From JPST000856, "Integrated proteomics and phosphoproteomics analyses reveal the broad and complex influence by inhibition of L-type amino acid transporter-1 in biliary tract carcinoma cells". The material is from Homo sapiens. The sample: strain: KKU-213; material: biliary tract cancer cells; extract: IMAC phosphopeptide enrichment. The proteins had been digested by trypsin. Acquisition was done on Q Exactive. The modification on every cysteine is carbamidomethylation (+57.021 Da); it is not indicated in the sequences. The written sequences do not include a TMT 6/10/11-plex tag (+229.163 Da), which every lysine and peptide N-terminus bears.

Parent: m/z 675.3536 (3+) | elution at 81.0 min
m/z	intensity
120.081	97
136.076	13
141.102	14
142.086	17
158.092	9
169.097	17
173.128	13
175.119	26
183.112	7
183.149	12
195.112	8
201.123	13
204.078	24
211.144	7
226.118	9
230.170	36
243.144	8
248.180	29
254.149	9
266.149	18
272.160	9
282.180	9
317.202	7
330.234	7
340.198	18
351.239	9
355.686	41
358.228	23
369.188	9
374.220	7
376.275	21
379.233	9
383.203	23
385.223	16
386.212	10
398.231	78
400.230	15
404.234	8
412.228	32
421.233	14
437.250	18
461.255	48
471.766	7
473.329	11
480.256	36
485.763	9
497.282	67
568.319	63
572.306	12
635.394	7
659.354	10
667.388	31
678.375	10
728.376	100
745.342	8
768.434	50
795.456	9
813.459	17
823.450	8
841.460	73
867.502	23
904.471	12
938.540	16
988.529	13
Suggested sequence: SSGPTS(ph)LFAVTVAPPGAR
Probability: 95%
Modified residues: phosphorylation on S6
Elemental formula: C84[13C]4H144N22[15N]O29P
Share of listed intensity explained: 62%
Backbone bonds with an ion: 12 of 17
Protein match: Heterogeneous nuclear ribonucleoprotein U (HNRNPU, Q00839)
Residues: 187-204
Organism: Homo sapiens
Measured neutral mass: 2023.039 Da
Order not fixed by the main ion series: P4-T5, S6-F8, P15-A17
Peaks accounted for:
- immonium F, 120.081
- internal AP-CO, 141.102
- y1-NH3, 158.092
- internal AP, 169.097
- internal VT-CO, 173.128
- y1, 175.119
- internal VT-H2O, 183.112
- internal PP, 195.112
- internal VT, 201.123
- internal PGA, 226.118
- cleaved tag, 230.170
- internal AVT-H2O, 254.149
- internal APP, 266.149
- internal AVT, 272.160
- b1, 317.202
- y4-NH3, 383.203
- y4, 400.230
- b2, 404.234
- b3, 461.255
- y5-NH3, 480.256
- y5, 497.282
- y6, 568.319
- b5, 659.354
- y7, 667.388
- b6-H3PO4, 728.376
- y8, 768.434
- b7-H3PO4, 841.460
- y9, 867.502
- y10, 938.540
- b8-H3PO4, 988.529